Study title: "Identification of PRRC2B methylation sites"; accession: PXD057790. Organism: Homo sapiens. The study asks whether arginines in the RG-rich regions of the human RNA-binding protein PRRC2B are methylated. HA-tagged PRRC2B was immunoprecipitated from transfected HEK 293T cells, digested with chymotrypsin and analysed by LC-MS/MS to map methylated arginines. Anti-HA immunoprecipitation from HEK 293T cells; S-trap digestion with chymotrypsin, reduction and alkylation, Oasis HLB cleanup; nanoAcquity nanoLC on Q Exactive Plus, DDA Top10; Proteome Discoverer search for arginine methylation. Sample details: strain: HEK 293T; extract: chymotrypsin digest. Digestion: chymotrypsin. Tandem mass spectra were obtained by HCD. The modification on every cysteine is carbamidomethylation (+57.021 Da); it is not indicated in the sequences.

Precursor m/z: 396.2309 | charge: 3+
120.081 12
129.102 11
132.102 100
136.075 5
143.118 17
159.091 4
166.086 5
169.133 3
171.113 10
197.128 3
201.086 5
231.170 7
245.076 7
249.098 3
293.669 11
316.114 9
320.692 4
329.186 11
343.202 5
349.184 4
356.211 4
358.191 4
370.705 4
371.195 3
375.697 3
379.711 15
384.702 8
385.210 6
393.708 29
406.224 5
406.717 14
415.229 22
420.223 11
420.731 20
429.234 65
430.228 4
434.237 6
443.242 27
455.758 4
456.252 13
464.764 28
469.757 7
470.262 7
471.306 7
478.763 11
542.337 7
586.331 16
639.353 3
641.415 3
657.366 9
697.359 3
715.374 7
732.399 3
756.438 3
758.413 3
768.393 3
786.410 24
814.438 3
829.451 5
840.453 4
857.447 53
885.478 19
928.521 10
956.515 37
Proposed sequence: RSKVDEAVAVL, near certain
Mods: none
Elemental formula: C51H91N15O17
Calculated mass: 1185.6717 Da
Error: -0.7 ppm
Matched intensity: 52%
Backbone bonds with an ion: 7 of 10
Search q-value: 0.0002
Neutral mass: 1185.671 Da
Order not fixed by the main ion series: R1-V4
Matched peaks:
120.081 12 unknown
129.102 11 unknown
132.102 100 y1
136.075 5 unknown
143.118 17 internal-AV-CO
159.091 4 unknown
166.086 5 unknown
169.133 3 unknown
171.113 10 internal-AV
197.128 3 unknown
201.086 5 internal-EA
231.170 7 y2
245.076 7 internal-DE
249.098 3 unknown
293.669 11 b5^2
316.114 9 internal-DEA
320.692 4 unknown
329.186 11 unknown
343.202 5 unknown
349.184 4 b6-H2O^2
356.211 4 unknown
358.191 4 b6^2
370.705 4 unknown
371.195 3 internal-EAVA
375.697 3 unknown
379.711 15 unknown
384.702 8 b7-H2O^2
385.210 6 unknown
393.708 29 b7^2
406.224 5 unknown
406.717 14 unknown
415.229 22 unknown
420.223 11 unknown
420.731 20 unknown
429.234 65 unknown
430.228 4 internal-SKVD
434.237 6 b8-H2O^2
443.242 27 b8^2
455.758 4 unknown
456.252 13 unknown
464.764 28 unknown
469.757 7 b9-H2O^2
470.262 7 b9-H2O^2 isotope
471.306 7 b4
478.763 11 b9^2
542.337 7 unknown
586.331 16 b5
639.353 3 unknown
641.415 3 unknown
657.366 9 unknown
697.359 3 b6-H2O
715.374 7 b6
732.399 3 unknown
756.438 3 unknown
758.413 3 a7
768.393 3 b7-H2O
786.410 24 b7
814.438 3 unknown
829.451 5 unknown
840.453 4 unknown
857.447 53 unknown
885.478 19 b8
928.521 10 a9
956.515 37 b9